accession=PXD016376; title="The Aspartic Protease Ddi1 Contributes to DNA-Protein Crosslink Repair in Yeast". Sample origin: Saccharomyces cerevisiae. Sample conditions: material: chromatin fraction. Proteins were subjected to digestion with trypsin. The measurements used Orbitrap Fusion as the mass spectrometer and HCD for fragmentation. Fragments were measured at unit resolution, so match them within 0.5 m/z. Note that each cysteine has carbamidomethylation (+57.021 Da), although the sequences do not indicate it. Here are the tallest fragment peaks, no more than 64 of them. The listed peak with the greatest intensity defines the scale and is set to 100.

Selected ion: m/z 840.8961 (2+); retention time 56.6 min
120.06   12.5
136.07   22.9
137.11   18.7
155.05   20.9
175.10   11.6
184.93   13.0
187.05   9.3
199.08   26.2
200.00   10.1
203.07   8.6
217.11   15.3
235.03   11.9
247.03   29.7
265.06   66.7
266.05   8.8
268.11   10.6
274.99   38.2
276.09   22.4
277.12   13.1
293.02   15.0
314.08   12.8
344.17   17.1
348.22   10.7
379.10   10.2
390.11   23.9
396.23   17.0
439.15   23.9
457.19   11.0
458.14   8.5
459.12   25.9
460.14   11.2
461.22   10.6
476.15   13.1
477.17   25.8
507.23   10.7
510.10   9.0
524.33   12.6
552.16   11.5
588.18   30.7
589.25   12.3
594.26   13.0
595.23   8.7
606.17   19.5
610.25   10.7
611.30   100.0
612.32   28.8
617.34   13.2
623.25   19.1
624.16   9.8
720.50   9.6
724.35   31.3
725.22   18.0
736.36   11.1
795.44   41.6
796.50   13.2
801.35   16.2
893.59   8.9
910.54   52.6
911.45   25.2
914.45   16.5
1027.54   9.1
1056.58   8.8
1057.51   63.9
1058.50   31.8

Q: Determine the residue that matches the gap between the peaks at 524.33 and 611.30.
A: With a residue mass of 87.03, serine (S) matches the gap of 86.97.

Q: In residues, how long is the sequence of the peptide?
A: Its length is 14 residues.

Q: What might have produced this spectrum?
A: EYDSEFDAISQQLK[Label:13C(6)15N(2)]
Chance of being right: 99%
Alternative assignments: none in contention

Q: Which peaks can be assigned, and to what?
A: 120.06 = F immonium, 136.07 = Y immonium, 155.05 = y(1), 265.06 = a(2), 268.11 = y(2), 274.99 = b(2)-H2O, 293.02 = b(2), 390.11 = b(3)-H2O, 396.23 = y(3), 477.17 = b(4)-H2O, 507.23 = y(4)-NH3, 524.33 = y(4), 594.26 = y(5)-NH3 or y(10)++, 606.17 = b(5)-H2O, 611.30 = y(5), 612.32 = y(5) 13C, 624.16 = b(5), 724.35 = y(6), 725.22 = y(6) 13C, 795.44 = y(7), 796.50 = y(7) 13C, 910.54 = y(8), 911.45 = y(8) 13C, 1057.51 = y(9), 1058.50 = y(9) 13C

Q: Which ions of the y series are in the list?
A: y1, y2, y3, y4, y5, y6, y7, y8 and y9.

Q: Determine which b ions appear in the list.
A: b2 and b5.

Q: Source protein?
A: Uncharacterized glycosyl hydrolase YBR056W (YBR056W, P38081), residues 74 to 87.

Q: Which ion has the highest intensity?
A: The identity of the m/z 611.30 peak is y(5): the last 5 residues (SQQLK), charge 1+.